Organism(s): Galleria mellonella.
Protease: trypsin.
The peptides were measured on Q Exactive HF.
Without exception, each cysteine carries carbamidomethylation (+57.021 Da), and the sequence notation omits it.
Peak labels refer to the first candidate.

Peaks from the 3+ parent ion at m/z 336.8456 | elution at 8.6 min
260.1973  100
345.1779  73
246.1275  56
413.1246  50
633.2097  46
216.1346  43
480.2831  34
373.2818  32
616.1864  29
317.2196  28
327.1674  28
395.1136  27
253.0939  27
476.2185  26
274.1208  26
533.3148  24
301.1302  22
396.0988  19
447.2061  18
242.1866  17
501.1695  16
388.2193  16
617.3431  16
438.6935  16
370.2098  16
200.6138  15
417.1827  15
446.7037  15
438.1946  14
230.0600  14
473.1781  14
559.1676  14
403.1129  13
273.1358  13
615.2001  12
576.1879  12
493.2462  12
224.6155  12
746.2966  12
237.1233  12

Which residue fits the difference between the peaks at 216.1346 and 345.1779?
The gap is 129.0433, which matches glutamate (E), residue mass 129.0426.

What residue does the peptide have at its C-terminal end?
K, that is, lysine.

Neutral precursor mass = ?
Computed: 1007.515 Da. Method: (m/z − 1.00728) × 3.

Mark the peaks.
* 260.1973 = y2
* 373.2818 = y3
* 533.3148 = y4
* 216.1346 = b2
* 345.1779 = b3
* 476.2185 = b4
* 242.1866 = y2-18
* 327.1674 = b3-18

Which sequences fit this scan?
SKEMCILK
Confidence: almost certain
Other possibilities: none in contention
Likely co-fragmented peptide: LCDHYGIK (3+), giving b2 274.1208, y3 317.2196, y4 480.2831, y5 617.3431, b6 746.2966